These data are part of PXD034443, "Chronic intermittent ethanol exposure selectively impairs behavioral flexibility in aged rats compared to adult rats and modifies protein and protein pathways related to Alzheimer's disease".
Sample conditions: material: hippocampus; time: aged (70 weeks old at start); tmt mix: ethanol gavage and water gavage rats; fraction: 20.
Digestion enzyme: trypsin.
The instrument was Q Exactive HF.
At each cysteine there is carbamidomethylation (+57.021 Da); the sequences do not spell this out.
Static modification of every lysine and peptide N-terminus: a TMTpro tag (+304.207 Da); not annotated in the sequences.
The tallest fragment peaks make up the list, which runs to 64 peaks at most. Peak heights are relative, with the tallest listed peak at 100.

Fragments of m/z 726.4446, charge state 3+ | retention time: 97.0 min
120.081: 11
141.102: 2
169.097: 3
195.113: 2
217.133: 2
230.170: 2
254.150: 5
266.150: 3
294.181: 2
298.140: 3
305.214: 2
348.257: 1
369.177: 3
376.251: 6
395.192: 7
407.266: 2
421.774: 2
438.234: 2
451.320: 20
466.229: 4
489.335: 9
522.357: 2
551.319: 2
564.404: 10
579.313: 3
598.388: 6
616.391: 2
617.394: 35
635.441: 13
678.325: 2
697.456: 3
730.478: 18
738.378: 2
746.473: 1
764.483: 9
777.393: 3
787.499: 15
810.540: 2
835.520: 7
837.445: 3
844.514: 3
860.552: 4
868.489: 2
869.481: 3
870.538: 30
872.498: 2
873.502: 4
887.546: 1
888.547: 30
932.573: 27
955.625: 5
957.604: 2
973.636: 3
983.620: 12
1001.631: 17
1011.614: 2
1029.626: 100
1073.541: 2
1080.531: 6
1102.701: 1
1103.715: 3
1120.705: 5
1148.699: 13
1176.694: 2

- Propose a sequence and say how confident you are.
  ALQLGTLFPPAEALK
ID confidence: 0.99
Alternatives: none

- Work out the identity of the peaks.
  451.320 y1
564.404 y2
635.441 y3
764.483 y4
835.520 y5
932.573 y6
1029.626 y7
1176.694 y8
376.251 b1
489.335 b2
617.394 b3
730.478 b4
787.499 b5
888.547 b6
1001.631 b7
1148.699 b8
746.473 y4-H2O
1011.614 y7-H2O
870.538 b6-H2O
983.620 b7-H2O
348.257 a1
860.552 a6
973.636 a7
1120.705 a8
141.102 internal PA-CO
169.097 internal PA
195.113 internal PP
266.150 internal PPA
298.140 internal PAE
369.177 internal PAEA
395.192 internal PPAE
466.229 internal PPAEA
579.313 internal PPAEAL
120.081 F immonium
305.214 whole tag

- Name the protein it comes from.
  Enoyl-CoA delta isomerase 1, mitochondrial (Eci1, P23965), residues 192 to 206.

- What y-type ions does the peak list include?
  y1, y2, y3, y4, y5, y6, y7 and y8.

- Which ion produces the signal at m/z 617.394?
  m/z 617.394, ion b3, the first 3 residues (ALQ), charge 1+.

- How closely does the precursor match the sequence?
  Calc. m/z 726.4445, error +0.1 ppm.